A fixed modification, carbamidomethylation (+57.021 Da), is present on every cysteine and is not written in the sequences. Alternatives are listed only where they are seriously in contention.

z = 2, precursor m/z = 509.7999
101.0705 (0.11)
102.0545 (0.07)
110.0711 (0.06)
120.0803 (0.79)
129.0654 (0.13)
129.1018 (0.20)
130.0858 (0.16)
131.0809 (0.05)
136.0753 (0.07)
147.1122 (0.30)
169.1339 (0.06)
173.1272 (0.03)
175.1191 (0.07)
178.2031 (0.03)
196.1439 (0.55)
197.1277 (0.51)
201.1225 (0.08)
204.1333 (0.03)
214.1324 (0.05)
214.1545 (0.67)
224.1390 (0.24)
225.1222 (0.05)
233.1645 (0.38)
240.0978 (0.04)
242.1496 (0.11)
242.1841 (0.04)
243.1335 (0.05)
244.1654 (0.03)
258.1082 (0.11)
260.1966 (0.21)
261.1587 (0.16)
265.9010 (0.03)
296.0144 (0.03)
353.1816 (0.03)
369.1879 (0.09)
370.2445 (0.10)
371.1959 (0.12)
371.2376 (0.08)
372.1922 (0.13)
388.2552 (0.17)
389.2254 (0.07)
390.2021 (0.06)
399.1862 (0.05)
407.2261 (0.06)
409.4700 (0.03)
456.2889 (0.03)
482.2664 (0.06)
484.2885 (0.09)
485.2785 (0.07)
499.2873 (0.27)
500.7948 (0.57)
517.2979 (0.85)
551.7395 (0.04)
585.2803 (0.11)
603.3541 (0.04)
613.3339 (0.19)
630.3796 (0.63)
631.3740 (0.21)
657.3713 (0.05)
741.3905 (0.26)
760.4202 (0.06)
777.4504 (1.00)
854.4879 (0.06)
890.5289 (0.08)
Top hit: QIFIEQLK [99%]
Elemental formula: C48H79N11O13 | Theoretical neutral mass: 1017.5859 Da | Error: -0.6 ppm | Cleavages seen: 7 of 7 | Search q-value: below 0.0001 | Species: Saccharomyces cerevisiae | Residues the ladder does not order: none
Fragment ions: 101.0705 [a1], 102.0545 [immonium E], 120.0803 [immonium F], 129.1018 [y1-H2O], 130.0858 [y1-NH3], 147.1122 [y1], 214.1545 [a2], 224.1390 [b2-H2O], 225.1222 [b2-NH3], 233.1645 [int(IF-CO)], 240.0978 [int(EQ-H2O)], 242.1496 [b2], 242.1841 [y2-H2O], 243.1335 [int(IE)], 258.1082 [int(EQ)], 260.1966 [y2], 261.1587 [int(IF)], 370.2445 [y3-H2O], 372.1922 [b3-NH3], 388.2552 [y3], 390.2021 [int(FIE)], 484.2885 [b4-H2O], 485.2785 [b4-NH3], 499.2873 [y4-H2O], 500.7948 [parent-H2O++], 517.2979 [y4], 613.3339 [b5-H2O], 630.3796 [y5], 741.3905 [b6-H2O], 760.4202 [y6-NH3], 777.4504 [y6], 890.5289 [y7]

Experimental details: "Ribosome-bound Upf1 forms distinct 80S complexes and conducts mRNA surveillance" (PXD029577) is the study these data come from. In terms of species, the sample is from Saccharomyces cerevisiae. The study asks when and how the nonsense-mediated mRNA decay factors Upf1, Upf2 and Upf3 associate with ribosomes in yeast. FLAG-tagged wild-type and mutant Upf proteins were immunopurified with their bound ribosomes, and the input and immunopurified ribosome fractions were analysed by mass spectrometry. Biological triplicates of each strain were measured in technical triplicate. Conditions of this sample: method: Orbitrap Fusion Lumos, C-terminal FLAG tag dataset. Proteolysis: trypsin.